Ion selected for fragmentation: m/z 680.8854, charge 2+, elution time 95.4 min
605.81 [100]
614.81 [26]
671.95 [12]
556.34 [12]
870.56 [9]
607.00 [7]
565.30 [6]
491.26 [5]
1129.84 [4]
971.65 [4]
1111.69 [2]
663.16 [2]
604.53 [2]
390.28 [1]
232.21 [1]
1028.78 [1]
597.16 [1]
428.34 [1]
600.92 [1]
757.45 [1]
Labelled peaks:
671.95	precursor-H2O++
870.56	b6+
491.26	y5+
1129.84	b9+
971.65	b7+
1111.69	b9-H2O+
390.28	y4+
232.21	y2+
428.34	b2+
757.45	b5+
Ranked matches: {"[TMT6plex]-VVNTNITGTVN": 0.99}
PTMs: a TMT 6/10/11-plex tag on the N-terminus | Formula: C55[13C]4H102N15[15N]O20 | Precursor error: +0.1 ppm | Intensity explained: 21% | Source protein: 40S ribosomal protein S18 (PAPYR_10026, A0ABQ8U6V7) | Observed mass: 1359.756 Da | Specificity: one end was not made by the enzyme | Stretches of unproven order: V1-V2, N3-N5, G8-T9, V10-N11

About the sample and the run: Organism: Paratrimastix pyriformis. Proteolysis was carried out with trypsin. Instrument: Orbitrap Fusion, CID. The fragment scans are low resolution (about ±0.5 m/z).